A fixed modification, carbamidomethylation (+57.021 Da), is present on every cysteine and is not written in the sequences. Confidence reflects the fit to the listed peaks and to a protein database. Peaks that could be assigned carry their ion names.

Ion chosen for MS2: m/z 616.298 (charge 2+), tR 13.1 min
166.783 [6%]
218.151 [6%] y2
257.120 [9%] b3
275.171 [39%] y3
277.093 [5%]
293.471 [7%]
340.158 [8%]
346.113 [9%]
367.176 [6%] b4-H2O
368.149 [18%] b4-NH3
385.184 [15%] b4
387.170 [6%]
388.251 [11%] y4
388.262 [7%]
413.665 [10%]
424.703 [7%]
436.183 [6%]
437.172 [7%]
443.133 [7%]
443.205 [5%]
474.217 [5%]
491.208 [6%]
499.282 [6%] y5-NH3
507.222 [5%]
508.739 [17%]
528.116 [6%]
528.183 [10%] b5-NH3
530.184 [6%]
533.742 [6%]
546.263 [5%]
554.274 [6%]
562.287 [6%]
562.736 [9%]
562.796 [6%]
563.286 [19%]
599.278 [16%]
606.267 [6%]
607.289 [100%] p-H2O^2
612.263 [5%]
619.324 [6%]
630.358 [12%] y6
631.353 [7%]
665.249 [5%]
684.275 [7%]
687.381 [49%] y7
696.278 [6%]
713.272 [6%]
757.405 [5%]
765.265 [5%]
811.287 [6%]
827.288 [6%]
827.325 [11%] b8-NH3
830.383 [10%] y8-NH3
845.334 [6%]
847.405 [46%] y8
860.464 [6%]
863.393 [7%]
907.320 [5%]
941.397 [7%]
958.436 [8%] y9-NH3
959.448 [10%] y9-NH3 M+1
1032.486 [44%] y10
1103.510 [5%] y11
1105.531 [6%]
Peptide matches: {"QAGQCGNQIGAK": "confident"}
Mods: only the fixed ones | Calculated mass: 1230.5775 Da | Matched intensity: 57% | Backbone bonds with an ion: 9 of 11 | Neutral mass: 1230.581 Da

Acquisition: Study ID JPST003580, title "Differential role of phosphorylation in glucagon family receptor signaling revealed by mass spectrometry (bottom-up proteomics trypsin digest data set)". Species sampled: Homo sapiens. Conditions of this sample: strain: FreeStyle 293-F; material: cells; treatment: glucagon (1-29); dose: 1 µM; time: 10 min. Protein cleavage by trypsin.